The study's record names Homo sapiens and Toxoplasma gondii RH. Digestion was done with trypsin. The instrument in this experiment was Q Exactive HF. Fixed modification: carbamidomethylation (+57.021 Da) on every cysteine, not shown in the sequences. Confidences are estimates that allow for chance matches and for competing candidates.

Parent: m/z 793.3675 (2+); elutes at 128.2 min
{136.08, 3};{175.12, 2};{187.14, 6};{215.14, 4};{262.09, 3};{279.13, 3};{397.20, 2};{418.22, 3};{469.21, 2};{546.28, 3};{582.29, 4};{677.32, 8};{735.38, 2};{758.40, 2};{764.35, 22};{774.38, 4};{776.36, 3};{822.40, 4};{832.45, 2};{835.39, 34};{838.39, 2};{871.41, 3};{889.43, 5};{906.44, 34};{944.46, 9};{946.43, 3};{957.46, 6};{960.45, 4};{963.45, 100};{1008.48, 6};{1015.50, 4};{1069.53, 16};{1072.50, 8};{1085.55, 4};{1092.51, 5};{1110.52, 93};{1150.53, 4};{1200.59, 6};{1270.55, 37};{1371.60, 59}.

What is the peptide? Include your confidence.
TITCFGAASMQGWR (confidence 0.99)

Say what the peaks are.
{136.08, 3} ?;{175.12, 2} y1;{187.14, 6} a2;{215.14, 4} b2;{262.09, 3} internal TC;{279.13, 3} ?;{397.20, 2} ?;{418.22, 3} y3;{469.21, 2} ?;{546.28, 3} y4;{582.29, 4} ?;{677.32, 8} y5;{735.38, 2} ?;{758.40, 2} ?;{764.35, 22} y6;{774.38, 4} ?;{776.36, 3} ?;{822.40, 4} ?;{832.45, 2} ?;{835.39, 34} y7;{838.39, 2} ?;{871.41, 3} ?;{889.43, 5} ?;{906.44, 34} ?;{944.46, 9} ?;{946.43, 3} y9-NH3;{957.46, 6} ?;{960.45, 4} ?;{963.45, 100} y9;{1008.48, 6} ?;{1015.50, 4} ?;{1069.53, 16} ?;{1072.50, 8} ?;{1085.55, 4} ?;{1092.51, 5} y10-H2O;{1110.52, 93} y10;{1150.53, 4} ?;{1200.59, 6} ?;{1270.55, 37} y11;{1371.60, 59} y12.